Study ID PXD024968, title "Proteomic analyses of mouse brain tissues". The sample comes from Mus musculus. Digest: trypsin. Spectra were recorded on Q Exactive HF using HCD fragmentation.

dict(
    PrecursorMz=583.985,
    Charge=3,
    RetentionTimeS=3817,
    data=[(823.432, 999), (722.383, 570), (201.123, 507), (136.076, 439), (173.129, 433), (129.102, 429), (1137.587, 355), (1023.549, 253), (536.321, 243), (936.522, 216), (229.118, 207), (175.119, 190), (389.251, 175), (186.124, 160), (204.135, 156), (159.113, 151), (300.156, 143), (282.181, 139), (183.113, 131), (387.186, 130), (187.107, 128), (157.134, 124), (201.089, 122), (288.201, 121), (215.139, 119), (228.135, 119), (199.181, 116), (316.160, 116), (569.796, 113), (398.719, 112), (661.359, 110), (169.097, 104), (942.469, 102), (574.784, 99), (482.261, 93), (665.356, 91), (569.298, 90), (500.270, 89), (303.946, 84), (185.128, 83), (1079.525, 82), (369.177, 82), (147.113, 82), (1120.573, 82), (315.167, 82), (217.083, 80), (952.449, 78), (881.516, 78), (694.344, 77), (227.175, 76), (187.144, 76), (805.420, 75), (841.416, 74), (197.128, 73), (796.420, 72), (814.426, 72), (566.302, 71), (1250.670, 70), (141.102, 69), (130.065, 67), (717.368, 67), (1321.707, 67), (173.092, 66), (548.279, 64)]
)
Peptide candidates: {"LSVEALNSLTGEFK(cam)GK": "90%"}
PTMs: carbamidomethylation on K14 | Molecular formula: C77H128N20O26 | Theoretical neutral mass: 1748.9309 Da | Explained intensity: 75% | Bond coverage: 13 of 15 | Stretches of unproven order: L1-S2, V3-E4
Assignments: y1-18 129.102, y1 147.113, AL-28 internal 157.134, EA-28 internal 173.092, a2 173.129, b2-18 183.113, AL internal 185.128, y2-18 186.124, y2-17 187.107, LT-28 internal 187.144, LT-18 internal 197.128, EA internal 201.089, b2 201.123, y2 204.135, LT internal 215.139, LN internal 228.135, VE internal 229.118, b3-18 282.181, VEA internal 300.156, LNS internal 315.167, SVEA internal 387.186, y3 389.251, b5-18 482.261, b5 500.270, y4 536.321, y10(2+) 569.298, y10(2+) M+1 569.796, y12(2+) 661.359, y5 665.356, y13-17(2+) 717.368, y6 722.383, b8-18 796.420, y7-18 805.420, b8 814.426, y7 823.432, y8 936.522, y9 1023.549, y10-17 1120.573, y10 1137.587, y11 1250.670, y12 1321.707